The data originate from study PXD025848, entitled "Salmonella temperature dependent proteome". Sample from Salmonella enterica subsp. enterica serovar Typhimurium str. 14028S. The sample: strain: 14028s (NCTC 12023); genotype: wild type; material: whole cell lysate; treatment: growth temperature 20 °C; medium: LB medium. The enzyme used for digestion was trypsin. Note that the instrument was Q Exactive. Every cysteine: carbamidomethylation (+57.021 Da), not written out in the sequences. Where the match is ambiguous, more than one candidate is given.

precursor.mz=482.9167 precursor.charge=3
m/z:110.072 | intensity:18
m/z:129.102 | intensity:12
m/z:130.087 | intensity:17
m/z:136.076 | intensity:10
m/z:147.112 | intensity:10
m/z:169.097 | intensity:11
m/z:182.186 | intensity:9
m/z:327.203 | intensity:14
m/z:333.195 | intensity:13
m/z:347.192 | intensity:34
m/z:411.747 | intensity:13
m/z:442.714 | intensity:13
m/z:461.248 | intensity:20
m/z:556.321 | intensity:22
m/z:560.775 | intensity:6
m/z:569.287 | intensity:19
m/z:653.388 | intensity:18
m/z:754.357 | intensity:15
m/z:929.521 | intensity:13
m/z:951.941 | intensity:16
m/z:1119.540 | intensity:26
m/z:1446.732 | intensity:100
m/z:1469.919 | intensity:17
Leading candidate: ARSQLHLDESYK (high)
Modifications: none; Chemical formula: C62H99N19O21; Precursor error: +1.4 ppm; Order not fixed by the main ion series: A1-L5, L7-D8, E9-S10
Ions assigned: [(147.112, "y1"), (754.357, "y6"), (556.321, "b5"), (347.192, "b6²⁺"), (461.248, "b8²⁺"), (569.287, "b10²⁺"), (129.102, "y1-H2O"), (130.087, "y1-NH3"), (1119.540, "b10-H2O"), (560.775, "b10-NH3²⁺"), (1446.732, "p"), (110.072, "imm H"), (136.076, "imm Y")]